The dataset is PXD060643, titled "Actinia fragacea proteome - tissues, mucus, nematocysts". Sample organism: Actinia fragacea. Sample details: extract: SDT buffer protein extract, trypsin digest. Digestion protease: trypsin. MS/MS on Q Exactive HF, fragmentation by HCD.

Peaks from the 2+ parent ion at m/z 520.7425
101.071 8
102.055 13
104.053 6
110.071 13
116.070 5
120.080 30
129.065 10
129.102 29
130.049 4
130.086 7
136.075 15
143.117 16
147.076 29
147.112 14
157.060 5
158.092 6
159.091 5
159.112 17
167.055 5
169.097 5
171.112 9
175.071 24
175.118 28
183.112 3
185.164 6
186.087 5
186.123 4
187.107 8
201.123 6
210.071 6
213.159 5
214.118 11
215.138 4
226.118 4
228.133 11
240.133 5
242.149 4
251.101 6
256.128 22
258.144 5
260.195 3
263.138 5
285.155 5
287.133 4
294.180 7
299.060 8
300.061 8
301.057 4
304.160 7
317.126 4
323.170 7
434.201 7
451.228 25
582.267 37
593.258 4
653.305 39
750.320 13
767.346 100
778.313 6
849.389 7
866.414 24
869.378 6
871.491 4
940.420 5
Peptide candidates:
1. SSVNAMFER	almost certain
PTMs: none | Formula: C43H69N13O15S | Monoisotopic mass: 1039.4757 Da | Precursor mass error: -5.0 ppm | Intensity explained: 64% | Bond coverage: 7 of 8 | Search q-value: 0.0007 | Neutral mass: 1039.470 Da
What each peak is:
  102.055 Imm-E
  104.053 Imm-M
  120.080 Imm-F
  147.076 a2
  157.060 b2-H2O
  158.092 y1-NH3
  159.112 int SV-CO
  169.097 int SV-H2O
  175.071 b2
  175.118 y1
  186.087 int NA
  186.123 int VN-CO
  187.107 int SV
  214.118 int VN
  256.128 b3-H2O
  285.155 int VNA
  287.133 y2-NH3
  304.160 y2
  317.126 int NAM
  434.201 y3-NH3
  451.228 y3
  582.267 y4
  653.305 y5
  750.320 y6-NH3
  767.346 y6
  849.389 y7-NH3
  866.414 y7